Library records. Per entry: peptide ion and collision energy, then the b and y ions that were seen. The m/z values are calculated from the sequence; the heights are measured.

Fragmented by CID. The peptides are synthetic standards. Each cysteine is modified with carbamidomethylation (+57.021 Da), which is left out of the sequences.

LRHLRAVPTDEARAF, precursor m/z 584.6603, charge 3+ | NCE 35
166.086 [0.036](y1) 237.123 [0.036](y2) 270.192 [0.107](b2) 338.722 [0.232](b5²⁺) 374.240 [0.089](b6²⁺) 393.224 [0.071](y3) 407.251 [0.071](b3) 423.775 [0.250](b7²⁺)
453.719 [0.161](y8²⁺) 464.262 [0.714](y4) 472.301 [0.071](b8²⁺) 503.254 [0.054](y9²⁺) 520.335 [0.428](b4) 522.825 [0.071](b9²⁺) 538.772 [0.071](y10²⁺) 593.304 [0.554](y5)
616.823 [0.036](y11²⁺) 644.860 [0.982](b11²⁺) 673.365 [0.143](y12²⁺) 676.437 [0.036](b5) 680.378 [0.196](b12²⁺) 708.331 [0.179](y6) 741.894 [1.000](y13²⁺) 747.474 [0.036](b6)
758.429 [0.018](b13²⁺) 793.947 [0.393](b14²⁺) 809.379 [0.143](y7) 819.945 [0.054](y14²⁺) 846.542 [0.036](b7) 906.432 [0.571](y8) 1005.500 [0.054](y9) 1076.537 [0.071](y10)

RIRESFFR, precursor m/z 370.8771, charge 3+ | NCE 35
175.119 [0.254](y1) 213.650 [0.220](b3²⁺) 235.132 [0.068](y3²⁺) 270.192 [0.119](b2) 278.172 [0.254](b4²⁺) 322.187 [0.593](y2) 395.222 [0.254](b6²⁺) 421.219 [0.102](y6²⁺)
469.256 [1.000](y3) 477.761 [0.644](y7²⁺) 556.288 [0.305](y4) 685.330 [0.102](y5)

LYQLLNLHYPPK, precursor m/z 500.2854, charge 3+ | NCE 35
277.155 [0.140](b2) 341.218 [0.040](y3) 405.213 [0.060](b3) 434.737 [0.040](y7²⁺) 491.279 [0.130](y8²⁺) 518.297 [0.020](b4) 547.821 [0.160](y9²⁺) 611.851 [1.000](y10²⁺)
631.381 [0.010](b5) 641.341 [0.020](y5) 693.382 [0.230](y11²⁺)